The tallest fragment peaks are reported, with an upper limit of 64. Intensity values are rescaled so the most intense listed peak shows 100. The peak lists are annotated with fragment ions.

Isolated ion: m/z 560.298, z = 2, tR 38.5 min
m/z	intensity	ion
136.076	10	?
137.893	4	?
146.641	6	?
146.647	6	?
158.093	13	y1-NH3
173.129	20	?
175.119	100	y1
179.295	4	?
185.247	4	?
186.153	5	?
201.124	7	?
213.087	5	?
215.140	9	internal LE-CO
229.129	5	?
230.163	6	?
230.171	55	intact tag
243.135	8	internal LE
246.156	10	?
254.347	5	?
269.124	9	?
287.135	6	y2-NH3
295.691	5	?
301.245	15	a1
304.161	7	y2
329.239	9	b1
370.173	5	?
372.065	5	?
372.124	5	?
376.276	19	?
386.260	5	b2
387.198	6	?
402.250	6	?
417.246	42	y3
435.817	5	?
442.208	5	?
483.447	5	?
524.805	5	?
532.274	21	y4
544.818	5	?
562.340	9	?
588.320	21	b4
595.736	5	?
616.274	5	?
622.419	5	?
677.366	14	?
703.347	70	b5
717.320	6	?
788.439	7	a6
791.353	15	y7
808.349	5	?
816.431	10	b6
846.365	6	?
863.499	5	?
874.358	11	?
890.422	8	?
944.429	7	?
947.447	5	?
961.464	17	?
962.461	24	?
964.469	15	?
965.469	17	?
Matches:
1) [TMT6plex]-VGSDDLER | firm
Mods: a TMT 6/10/11-plex tag on the N-terminus; Elemental formula: C43[13C]4H79N12[15N]O18; Calculated monoisotopic mass: 1118.5771 Da; Intensity explained: 55%; Backbone bonds with an ion: 6 of 7; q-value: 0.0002; Species: Mus musculus; Neutral mass: 1118.581 Da

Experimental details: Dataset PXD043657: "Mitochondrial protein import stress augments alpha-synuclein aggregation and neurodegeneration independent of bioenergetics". The sample material stems from Mus musculus. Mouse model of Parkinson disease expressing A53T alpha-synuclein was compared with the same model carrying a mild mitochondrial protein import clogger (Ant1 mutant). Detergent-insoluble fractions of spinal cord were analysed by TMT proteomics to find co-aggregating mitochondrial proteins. The sample: material: spinal cord, Triton X-100 insoluble fraction; extract: 0.5% Triton X-100 insoluble fraction. For digestion, trypsin was used. Acquisition was done on Orbitrap Fusion Lumos.